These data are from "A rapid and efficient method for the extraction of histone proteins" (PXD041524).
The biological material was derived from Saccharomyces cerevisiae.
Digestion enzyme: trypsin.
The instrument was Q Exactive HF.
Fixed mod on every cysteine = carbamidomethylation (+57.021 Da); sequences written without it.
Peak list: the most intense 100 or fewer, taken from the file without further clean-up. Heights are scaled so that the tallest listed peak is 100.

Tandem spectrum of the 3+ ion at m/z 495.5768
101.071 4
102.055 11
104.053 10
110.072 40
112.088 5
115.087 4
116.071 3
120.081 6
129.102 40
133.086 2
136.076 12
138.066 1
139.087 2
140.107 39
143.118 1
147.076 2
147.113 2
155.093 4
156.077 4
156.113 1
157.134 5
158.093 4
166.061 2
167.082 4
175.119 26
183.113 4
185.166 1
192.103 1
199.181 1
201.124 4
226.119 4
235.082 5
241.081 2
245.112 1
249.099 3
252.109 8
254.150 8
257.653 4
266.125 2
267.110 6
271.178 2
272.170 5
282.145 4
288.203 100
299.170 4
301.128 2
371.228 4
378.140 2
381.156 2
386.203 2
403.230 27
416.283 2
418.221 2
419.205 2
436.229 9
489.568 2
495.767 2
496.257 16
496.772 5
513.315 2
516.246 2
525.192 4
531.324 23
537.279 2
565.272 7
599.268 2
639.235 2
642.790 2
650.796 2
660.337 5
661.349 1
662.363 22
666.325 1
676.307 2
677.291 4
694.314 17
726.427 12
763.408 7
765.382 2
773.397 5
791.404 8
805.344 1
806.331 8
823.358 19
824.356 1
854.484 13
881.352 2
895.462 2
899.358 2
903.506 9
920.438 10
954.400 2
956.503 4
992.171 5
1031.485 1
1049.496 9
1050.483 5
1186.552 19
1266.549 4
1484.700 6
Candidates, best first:
- (prop)-KNHEEEMKDLR - tentative
- K(prop)NHEEEMKDLR - speculative
Localization is not certain.
Protein match: Keratin, type I cytoskeletal 10 (KRT10, P13645); Organism: Homo sapiens; Observed mass: 1483.709 Da
Fragment ions, assuming the first: y1 +R (175.119), y2 +L (288.203), y3 +D (403.230), y4 +K (531.324), y5 +M (662.363), y6 +E (791.404), y7 +E (920.438), y8 +E (1049.496), y9 +H (1186.552), y10^2 +N (650.796), b2 +(prop)-KN (299.170), b3 +H (436.229), b4 +E (565.272), b5 +E (694.314), b6 +E (823.358), b7 +M (954.400), b9^2 +KD (599.268), y1-NH3 (158.093), y3-NH3 (386.203), y4-H2O (513.315), y4-NH3^2 (257.653), y6-H2O (773.397), y8-H2O (1031.485), y8-H2O^2 (516.246), b2-NH3 (282.145), b3-H2O (418.221), b3-NH3 (419.205), b5-H2O (676.307), b5-NH3 (677.291), b6-H2O (805.344), b6-NH3 (806.331), a1 (157.134), a2 (271.178), a4 (537.279), a5 (666.325), p-H2O^3 (489.568), int. HE-H2O (249.099), int. NH (252.109), int. HE (267.110), int. HEEE (525.192), imm E (102.055), imm M (104.053), imm H (110.072), imm R-NH3 (112.088), b6 M+1 (824.356)